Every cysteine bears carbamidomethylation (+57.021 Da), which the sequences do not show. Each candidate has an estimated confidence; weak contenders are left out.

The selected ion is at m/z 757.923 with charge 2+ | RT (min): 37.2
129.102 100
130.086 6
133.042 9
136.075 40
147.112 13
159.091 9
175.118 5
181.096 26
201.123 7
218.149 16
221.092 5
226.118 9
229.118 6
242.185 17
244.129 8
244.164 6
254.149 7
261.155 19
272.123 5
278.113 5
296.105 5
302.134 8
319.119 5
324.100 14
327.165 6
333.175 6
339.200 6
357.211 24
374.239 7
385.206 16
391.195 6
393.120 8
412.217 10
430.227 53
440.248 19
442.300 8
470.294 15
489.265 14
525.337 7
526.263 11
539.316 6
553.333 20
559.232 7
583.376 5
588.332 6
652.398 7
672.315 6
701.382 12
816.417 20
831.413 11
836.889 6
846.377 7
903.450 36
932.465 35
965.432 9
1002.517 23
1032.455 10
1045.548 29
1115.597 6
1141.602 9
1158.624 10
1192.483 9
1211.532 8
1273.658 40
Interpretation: LKDIITNEVDLNK
Conf.: 99%
Modified residues: none
Molecular formula: C66H115N17O23
Calculated monoisotopic mass: 1513.8352 Da
Share of listed intensity explained: 44%
Cleavages seen: 11 of 12
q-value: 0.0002
Source protein: Reticulocalbin-2-like (LOC116288785, A0A6P8HFX3)
Location: 146-158
Precursor neutral mass: 1513.831 Da
Matched peaks:
m/z 129.102: y1-H2O
m/z 1273.658: y11
m/z 932.465: y8
m/z 1045.548: y9
m/z 357.211: b3
m/z 261.155: y2
m/z 242.185: b2
m/z 470.294: b4
m/z 489.265: y4
m/z 147.112: y1
m/z 701.382: y12++
m/z 831.413: y7
m/z 1158.624: y10
m/z 1141.602: b10
m/z 442.300: a4
m/z 244.129: y2-NH3
m/z 374.239: y3
m/z 339.200: b3-H2O
m/z 588.332: y5
m/z 130.086: y1-NH3
m/z 583.376: b5

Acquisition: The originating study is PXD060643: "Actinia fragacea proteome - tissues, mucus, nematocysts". Origin (species): Actinia fragacea. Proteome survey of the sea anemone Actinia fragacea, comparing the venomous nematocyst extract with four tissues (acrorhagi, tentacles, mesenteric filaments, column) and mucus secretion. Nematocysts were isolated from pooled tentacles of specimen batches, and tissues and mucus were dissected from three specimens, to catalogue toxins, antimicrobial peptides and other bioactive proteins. Sample conditions: extract: SDT buffer protein extract, trypsin digest. Digestion: trypsin. Run on Q Exactive HF.